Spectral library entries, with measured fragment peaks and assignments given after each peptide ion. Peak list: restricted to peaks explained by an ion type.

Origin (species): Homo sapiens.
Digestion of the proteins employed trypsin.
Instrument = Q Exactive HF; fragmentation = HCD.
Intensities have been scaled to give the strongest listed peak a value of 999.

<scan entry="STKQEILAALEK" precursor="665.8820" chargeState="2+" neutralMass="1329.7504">
<mz_array>101.071 102.055 129.102 130.086 147.113 161.092 189.087 258.144 276.156 389.242 427.231 445.241 460.277 531.313 571.841 644.396 657.362 757.484 886.530 997.555 1014.580</mz_array>
<intensity_array>407 155 999 155 303 67 50 120 83 71 52 73 85 90 147 80 64 94 184 68 224</intensity_array>
<ann>"imm Q" "imm E" "y1-H2O" "y1-NH3" "y1" "a2" "b2" "y2-H2O" "y2" "y3" "b4-H2O" "b4" "y4" "y5" "y10^2" "y6" "prec-NH3^2" "y7" "y8" "y9-NH3" "y9"</ann>
</scan>
Confidence: very high

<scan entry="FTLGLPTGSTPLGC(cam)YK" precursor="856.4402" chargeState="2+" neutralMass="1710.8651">
<mz_array>120.081 129.102 130.086 133.042 136.075 143.117 147.112 171.112 215.138 221.127 231.113 249.122 254.148 256.129 272.159 344.196 385.244 401.217 419.228 514.297 527.230 590.785 737.366 925.444 982.467 1083.519 1162.553 1180.564 1350.665</mz_array>
<intensity_array>312 169 52 61 147 60 95 80 60 72 79 140 49 72 106 99 77 151 221 101 87 127 285 57 92 76 101 999 67</intensity_array>
<ann>"imm F" "y1-H2O" "y1-NH3" "imm C(cam)" "imm Y" "int LG-CO" "y1" "int LG" "int TL" "a2" "b2-H2O" "b2" "int TLG-H2O" "int PTG" "int TLG" "b3-H2O" "int TLGL" "b4-H2O" "b4" "b5-H2O" "y4" "y11^2" "y6" "y8" "y9" "y10" "y11-H2O" "y11" "y13"</ann>
</scan>
Confidence: very high

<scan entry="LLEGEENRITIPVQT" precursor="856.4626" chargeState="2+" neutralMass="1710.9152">
<mz_array>199.180 227.173 230.114 231.097 248.124 325.187 356.217 426.229 444.247 569.296 578.301 941.458 1054.551 1155.602 1240.688 1268.686 1356.694 1464.813 1485.748</mz_array>
<intensity_array>141 113 396 310 446 477 38 90 695 58 37 64 61 208 571 999 89 255 50</intensity_array>
<ann>"a2" "b2" "y2-H2O" "y2-NH3" "y2" "int PVQ" "b3" "y4-H2O" "y4" "b10-H2O^2" "b10^2" "b8" "b9" "b10" "a11" "b11" "y12" "b13" "y13"</ann>
</scan>
Confidence: very high